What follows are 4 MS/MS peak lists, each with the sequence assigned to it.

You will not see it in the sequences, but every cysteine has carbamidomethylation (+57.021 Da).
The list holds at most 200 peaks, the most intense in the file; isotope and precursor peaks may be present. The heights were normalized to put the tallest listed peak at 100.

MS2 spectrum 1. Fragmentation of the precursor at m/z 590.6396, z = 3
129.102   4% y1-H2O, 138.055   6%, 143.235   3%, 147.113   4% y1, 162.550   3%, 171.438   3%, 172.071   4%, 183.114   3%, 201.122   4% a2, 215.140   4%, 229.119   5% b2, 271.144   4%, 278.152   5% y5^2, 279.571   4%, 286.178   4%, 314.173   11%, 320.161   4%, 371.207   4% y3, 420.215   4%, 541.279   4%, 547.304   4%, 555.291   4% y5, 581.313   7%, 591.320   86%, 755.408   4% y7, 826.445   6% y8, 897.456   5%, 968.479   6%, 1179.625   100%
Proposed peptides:
1) EVITQGSSAAATVSPSHK (highly likely)

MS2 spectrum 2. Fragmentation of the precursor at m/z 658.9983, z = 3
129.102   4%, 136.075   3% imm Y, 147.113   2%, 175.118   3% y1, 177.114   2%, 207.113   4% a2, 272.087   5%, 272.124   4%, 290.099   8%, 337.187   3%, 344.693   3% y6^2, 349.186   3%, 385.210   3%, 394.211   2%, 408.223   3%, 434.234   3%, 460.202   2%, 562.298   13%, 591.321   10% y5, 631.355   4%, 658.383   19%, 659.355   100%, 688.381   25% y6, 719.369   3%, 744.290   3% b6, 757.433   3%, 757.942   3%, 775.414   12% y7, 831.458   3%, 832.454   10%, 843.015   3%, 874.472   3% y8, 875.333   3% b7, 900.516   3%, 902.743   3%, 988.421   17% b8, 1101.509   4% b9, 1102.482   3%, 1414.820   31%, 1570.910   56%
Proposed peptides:
1) AYENEHMLIVSPFTPAR (almost certain)

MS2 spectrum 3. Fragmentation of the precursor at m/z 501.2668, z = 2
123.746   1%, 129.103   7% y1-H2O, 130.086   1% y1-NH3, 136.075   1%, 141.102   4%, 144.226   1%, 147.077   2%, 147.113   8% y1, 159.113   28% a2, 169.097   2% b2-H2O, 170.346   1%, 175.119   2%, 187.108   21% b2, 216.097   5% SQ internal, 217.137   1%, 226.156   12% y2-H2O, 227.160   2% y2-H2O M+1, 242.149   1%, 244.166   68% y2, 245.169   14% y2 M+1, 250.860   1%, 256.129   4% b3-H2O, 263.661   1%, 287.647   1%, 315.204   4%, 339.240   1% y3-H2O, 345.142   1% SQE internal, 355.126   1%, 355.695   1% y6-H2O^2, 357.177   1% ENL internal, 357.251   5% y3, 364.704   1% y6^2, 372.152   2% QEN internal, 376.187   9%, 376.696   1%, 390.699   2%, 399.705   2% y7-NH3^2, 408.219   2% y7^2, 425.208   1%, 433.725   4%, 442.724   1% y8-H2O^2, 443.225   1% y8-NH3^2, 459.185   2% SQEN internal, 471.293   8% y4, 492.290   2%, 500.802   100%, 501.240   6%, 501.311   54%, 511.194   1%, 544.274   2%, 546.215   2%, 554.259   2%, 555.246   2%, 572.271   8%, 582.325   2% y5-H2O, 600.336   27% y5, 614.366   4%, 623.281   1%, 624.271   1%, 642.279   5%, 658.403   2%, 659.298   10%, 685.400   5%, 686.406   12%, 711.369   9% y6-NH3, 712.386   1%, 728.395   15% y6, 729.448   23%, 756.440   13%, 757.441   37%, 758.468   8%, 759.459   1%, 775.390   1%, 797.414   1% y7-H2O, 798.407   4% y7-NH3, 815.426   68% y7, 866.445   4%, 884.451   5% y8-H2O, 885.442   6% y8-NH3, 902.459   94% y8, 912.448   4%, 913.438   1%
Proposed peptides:
1) VSSQENLPK (almost certain)

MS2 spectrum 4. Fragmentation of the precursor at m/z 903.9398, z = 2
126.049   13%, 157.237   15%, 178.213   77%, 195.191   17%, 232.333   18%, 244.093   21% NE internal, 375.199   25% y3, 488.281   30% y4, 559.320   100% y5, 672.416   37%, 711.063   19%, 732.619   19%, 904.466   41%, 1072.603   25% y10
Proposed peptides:
1) SSNEESTASEIIALNNK (highly likely)

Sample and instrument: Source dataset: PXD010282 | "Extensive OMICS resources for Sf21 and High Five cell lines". The study covers Spodoptera frugiperda and Trichoplusia ni. For digestion, trypsin was used. Multiply charged fragments may be listed at their singly charged m/z, since the data were charge-deconvoluted.